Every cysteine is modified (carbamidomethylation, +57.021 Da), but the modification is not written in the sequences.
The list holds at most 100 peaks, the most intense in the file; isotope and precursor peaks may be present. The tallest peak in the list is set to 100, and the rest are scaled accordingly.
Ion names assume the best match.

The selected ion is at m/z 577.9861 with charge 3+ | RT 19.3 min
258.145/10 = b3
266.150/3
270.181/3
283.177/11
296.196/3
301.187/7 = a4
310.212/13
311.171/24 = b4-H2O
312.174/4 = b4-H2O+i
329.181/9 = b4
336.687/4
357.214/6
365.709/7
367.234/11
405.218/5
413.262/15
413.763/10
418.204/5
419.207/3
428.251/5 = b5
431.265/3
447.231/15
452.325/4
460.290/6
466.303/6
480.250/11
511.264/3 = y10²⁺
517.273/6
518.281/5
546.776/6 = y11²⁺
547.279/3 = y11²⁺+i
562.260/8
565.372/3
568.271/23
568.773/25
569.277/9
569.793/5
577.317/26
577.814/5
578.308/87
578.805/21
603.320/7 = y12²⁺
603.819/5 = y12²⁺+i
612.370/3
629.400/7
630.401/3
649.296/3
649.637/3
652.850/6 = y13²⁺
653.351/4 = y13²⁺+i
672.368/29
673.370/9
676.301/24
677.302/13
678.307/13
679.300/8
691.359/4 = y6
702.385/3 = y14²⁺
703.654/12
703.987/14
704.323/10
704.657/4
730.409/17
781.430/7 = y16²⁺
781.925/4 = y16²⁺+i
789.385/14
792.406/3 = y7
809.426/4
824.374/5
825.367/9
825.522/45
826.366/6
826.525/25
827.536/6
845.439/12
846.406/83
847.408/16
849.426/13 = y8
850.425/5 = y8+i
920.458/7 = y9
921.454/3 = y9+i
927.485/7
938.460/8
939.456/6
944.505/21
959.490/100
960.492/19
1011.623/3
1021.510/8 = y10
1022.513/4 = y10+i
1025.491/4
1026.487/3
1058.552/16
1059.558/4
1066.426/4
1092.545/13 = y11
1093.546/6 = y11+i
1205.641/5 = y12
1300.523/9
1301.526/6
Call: VASAVVIATAGTGAEMKR (0.99)
Mods: none | Theoretical neutral mass: 1730.9349 Da | Mass error: +0.9 ppm | Share of listed intensity explained: 15% | Cleavages seen: 11 of 17 | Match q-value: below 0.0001 | Precursor neutral mass: 1730.936 Da | Residues whose order the peaks leave open: V1-A2, G13-R18
Probably mixed in: QSLFCVNER/2 at m/z 576.78, with 418.204 is y3, 517.273 is y4, 677.302 is y5, 824.374 is y6

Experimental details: The origin of the sample is Myxococcus xanthus. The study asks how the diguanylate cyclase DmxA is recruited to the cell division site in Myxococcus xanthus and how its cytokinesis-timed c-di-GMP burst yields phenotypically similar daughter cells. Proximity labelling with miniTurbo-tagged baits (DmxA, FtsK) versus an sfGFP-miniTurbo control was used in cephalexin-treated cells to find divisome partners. Recorded for this sample: material: cells; treatment: biotin 100 µM and cephalexin 35 µg/ml; time: 4 h; medium: 1% CTT liquid medium; extract: streptavidin enrichment of biotinylated proteins, on-bead tryptic digest. Enzymatic digestion was performed using trypsin. Precursors were fragmented using HCD; instrument: Orbitrap Exploris 480.